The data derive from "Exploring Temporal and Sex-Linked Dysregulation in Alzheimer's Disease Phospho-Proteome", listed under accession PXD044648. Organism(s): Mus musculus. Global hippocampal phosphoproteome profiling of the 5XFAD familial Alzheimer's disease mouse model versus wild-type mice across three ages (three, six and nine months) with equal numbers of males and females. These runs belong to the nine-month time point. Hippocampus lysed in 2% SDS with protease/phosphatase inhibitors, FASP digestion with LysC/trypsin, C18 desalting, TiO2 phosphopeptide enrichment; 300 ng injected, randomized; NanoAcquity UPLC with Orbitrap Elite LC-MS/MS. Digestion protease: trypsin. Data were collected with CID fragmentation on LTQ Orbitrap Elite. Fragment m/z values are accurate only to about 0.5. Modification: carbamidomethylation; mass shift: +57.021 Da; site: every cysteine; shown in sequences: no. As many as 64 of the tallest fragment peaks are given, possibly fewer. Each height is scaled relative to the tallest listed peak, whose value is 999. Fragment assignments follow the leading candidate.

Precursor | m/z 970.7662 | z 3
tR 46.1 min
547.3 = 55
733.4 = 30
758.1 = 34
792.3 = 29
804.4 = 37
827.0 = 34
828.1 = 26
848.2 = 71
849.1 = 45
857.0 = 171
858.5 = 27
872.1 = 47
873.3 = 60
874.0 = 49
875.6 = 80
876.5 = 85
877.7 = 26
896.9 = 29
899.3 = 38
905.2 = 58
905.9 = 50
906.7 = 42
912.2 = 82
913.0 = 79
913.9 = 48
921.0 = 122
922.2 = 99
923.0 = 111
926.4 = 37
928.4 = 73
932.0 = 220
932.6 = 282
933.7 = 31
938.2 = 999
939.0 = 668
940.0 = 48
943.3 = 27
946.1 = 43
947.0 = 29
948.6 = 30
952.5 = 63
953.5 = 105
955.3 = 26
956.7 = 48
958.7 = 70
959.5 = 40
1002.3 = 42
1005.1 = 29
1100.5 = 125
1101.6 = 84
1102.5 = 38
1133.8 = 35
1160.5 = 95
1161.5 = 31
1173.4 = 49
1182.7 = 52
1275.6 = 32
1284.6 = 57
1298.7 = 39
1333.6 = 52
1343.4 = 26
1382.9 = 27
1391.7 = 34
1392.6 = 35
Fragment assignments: 547.3: y5 | 733.4: y7 +AD | 804.4: y8 +A | 875.6: y9 +A | 1100.5: y11 +PQ | 926.4: y17²⁺ | 1391.7: y27²⁺ | 873.3: b9 | 1160.5: b12 +EGT | 1182.7: b23²⁺ | 1298.7: y13-H3PO4 | 827.0: y16-H3PO4²⁺ | 857.0: b17-H3PO4²⁺ | 1005.1: b20-H3PO4²⁺ | 938.2: parent-H3PO4³⁺ | 1101.6: y11 13C | 1161.5: b12 13C
Possible sequences:
1. KAEGAGTEEEGTPKES(ph)EPQAAADATEVK, probability 80%
2. KAEGAGTEEEGT(ph)PKESEPQAAADATEVK, probability 20%
Localization is not certain.
From protein: Brain acid soluble protein 1 (Basp1, Q91XV3); Protein positions: 25-52; Species: Mus musculus; Measured neutral mass: 2909.277 Da